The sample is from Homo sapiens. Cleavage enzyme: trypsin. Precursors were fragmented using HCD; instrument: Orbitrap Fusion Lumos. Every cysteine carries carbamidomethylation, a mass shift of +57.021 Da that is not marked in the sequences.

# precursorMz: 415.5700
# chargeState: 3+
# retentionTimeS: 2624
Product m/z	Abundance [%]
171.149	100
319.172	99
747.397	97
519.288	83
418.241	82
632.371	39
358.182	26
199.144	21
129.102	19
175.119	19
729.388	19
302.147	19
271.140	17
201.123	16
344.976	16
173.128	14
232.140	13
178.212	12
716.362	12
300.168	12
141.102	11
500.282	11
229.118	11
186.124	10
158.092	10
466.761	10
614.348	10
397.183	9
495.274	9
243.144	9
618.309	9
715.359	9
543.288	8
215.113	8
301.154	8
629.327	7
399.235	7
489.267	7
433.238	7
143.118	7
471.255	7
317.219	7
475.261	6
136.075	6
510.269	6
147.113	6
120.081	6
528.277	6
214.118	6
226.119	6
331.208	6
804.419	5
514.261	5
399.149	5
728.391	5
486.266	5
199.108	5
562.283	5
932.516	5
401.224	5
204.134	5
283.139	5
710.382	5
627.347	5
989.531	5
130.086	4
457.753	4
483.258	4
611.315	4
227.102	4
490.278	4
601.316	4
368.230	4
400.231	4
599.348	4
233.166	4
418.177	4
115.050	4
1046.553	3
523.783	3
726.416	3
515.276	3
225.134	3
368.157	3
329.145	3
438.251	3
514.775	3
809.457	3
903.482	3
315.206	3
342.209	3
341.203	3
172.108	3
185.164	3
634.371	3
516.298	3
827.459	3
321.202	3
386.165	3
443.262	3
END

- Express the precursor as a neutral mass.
  It is 1243.688 Da, since (m/z − 1.00728) × 3 gives that value.

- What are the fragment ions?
  158.092 (y1-17) | 171.149 (a2) | 173.128 (internal TV-28) | 175.119 (y1) | 199.144 (b2) | 201.123 (internal TV) | 215.113 (y2-17) | 229.118 (internal DL) | 232.140 (y2) | 300.168 (internal GK[+114.0429]) | 302.147 (y3-17) | 319.172 (y3) | 399.235 (internal VGK[+114.0429]) | 400.231 (y4-18) | 418.241 (y4) | 471.255 (internal K[+114.0429]DL) | 486.266 (y8-18^2) | 495.274 (y8^2) | 514.261 (internal VGK[+114.0429]D) | 514.775 (y9-18^2) | 515.276 (y9-18^2 13C) | 519.288 (y5) | 523.783 (y9^2) | 528.277 (internal GK[+114.0429]DL) | 632.371 (y6) | 726.416 (b6) | 729.388 (y7-18) | 747.397 (y7) | 809.457 (b7-18) | 827.459 (b7) | 989.531 (y8) | 1046.553 (y9)

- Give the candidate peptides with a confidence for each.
  VVGK[+114.0429]DLTVSGR
Reliability: 99%

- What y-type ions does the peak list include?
  y1, y2, y3, y4, y5, y6, y7, y8 and y9.

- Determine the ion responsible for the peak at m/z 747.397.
  m/z 747.397 is due to y7, that is, the last 7 residues (DLTVSGR), charge 1+.

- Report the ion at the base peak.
  Peak at m/z 171.149, assigned a2: the first 2 residues (VV), charge 1+, minus CO.